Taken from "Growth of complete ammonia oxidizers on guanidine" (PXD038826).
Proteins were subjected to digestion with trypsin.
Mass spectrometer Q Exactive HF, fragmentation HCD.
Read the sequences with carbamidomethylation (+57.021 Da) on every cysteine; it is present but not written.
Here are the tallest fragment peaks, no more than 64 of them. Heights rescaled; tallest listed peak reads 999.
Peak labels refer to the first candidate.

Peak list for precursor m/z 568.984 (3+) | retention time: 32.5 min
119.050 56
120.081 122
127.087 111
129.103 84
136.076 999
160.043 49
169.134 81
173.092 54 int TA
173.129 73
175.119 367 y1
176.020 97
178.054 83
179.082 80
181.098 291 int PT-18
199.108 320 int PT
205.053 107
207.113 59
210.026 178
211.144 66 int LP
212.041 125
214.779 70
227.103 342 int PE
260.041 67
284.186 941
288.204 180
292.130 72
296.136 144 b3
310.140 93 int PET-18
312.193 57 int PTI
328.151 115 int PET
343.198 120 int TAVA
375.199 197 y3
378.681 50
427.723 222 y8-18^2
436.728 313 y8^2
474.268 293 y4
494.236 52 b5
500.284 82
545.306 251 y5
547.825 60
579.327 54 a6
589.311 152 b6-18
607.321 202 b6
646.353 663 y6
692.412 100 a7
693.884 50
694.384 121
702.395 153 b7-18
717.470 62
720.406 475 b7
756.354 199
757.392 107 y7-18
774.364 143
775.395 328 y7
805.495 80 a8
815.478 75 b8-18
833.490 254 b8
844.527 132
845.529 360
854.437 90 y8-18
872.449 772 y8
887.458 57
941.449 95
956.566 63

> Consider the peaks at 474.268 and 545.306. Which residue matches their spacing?
Gap: 71.038 | Match: alanine (A) | Residue mass: 71.037

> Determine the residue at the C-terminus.
R (arginine).

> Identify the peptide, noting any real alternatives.
GTHPTILLPETAVAER (0.99)

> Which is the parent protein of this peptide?
Putative RND-type efflux transporter, membrane-fusion protein (NITINOP_0715, A0A0S4KR91), residues 269 to 284.

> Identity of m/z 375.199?
The ion observed at m/z 375.199 is y3. It represents the last 3 residues (AER), charge 1+.

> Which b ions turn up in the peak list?
b3, b5, b6, b7 and b8.

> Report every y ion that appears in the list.
y1, y3, y4, y5, y6, y7 and y8.